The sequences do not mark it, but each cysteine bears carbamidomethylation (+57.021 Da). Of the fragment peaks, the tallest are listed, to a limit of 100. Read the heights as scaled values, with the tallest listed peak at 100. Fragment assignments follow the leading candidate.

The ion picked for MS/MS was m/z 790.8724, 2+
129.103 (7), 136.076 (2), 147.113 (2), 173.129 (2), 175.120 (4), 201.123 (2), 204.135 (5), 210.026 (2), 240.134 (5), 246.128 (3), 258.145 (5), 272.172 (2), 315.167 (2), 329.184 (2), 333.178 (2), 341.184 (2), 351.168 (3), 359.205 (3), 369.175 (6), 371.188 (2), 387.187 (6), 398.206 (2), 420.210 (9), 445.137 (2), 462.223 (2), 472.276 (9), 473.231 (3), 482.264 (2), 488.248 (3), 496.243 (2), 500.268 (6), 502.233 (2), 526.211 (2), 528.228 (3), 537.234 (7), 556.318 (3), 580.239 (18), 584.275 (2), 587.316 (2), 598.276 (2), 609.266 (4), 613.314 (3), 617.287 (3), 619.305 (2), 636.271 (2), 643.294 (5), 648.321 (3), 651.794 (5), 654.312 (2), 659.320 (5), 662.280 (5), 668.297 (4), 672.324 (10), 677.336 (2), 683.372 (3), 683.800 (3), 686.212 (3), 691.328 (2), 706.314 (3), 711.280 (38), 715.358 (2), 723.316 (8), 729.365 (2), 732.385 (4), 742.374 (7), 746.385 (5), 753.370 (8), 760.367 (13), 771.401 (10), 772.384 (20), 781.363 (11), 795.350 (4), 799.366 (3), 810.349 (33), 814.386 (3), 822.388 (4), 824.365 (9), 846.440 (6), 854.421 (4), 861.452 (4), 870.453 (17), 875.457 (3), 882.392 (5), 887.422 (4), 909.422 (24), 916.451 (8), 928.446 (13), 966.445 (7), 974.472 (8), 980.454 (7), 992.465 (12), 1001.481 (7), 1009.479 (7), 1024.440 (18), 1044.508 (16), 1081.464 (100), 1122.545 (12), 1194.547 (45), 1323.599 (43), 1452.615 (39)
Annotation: 147.113 (y1+ +K), 204.135 (y2+ +G), 333.178 (y3+ +E), 420.210 (y4+ +S), 580.239 (y5+ +C), 711.280 (y6+ +M), 810.349 (y7+ +V), 909.422 (y8+ +V), 1024.440 (y9+ +D), 1081.464 (y10+ +G), 1194.547 (y11+ +I), 1323.599 (y12+ +E), 1452.615 (y13+ +E), 258.145 (b2+ +KE), 387.187 (b3+ +E), 500.268 (b4+ +I), 672.324 (b6+ +GD), 771.401 (b7+ +V), 870.453 (b8+ +V), 1001.481 (b9+ +M), 129.103 (y1-H2O+), 315.167 (y3-H2O+), 240.134 (b2-H2O+), 369.175 (b3-H2O+), 482.264 (b4-H2O+), 654.312 (b6-H2O+), 753.370 (b7-H2O+), 472.276 (a4+)
Assignment: KEEIGDVVMCSEGK
Conf.: secure, 99%
Other possibilities: none close
Modifications: only the fixed ones
Formula: C64H109N17O25S2
Explained intensity: 59%
Bonds covered: 13 of 13
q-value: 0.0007
Measured neutral mass: 1579.730 Da
Order not shown by the fragments: none

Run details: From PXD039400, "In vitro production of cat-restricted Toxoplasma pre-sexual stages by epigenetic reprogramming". Species listed for the study: Homo sapiens and Toxoplasma gondii RH. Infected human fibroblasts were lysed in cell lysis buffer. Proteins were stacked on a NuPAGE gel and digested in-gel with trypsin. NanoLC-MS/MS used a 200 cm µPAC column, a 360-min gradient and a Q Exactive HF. Sample conditions: strain: RH AP2XII-1 mAID / AP2XI-2 mAID; material: infected human foreskin fibroblast cells; genotype: AP2XII-1 and AP2XI-2 conditional double knockdown (auxin-inducible degron); treatment: indole-3-acetic acid (AP2 depletion); time: 48 h; medium: DMEM with 10% fetal bovine serum. Proteins were subjected to digestion with trypsin. Instrument | Q Exactive HF.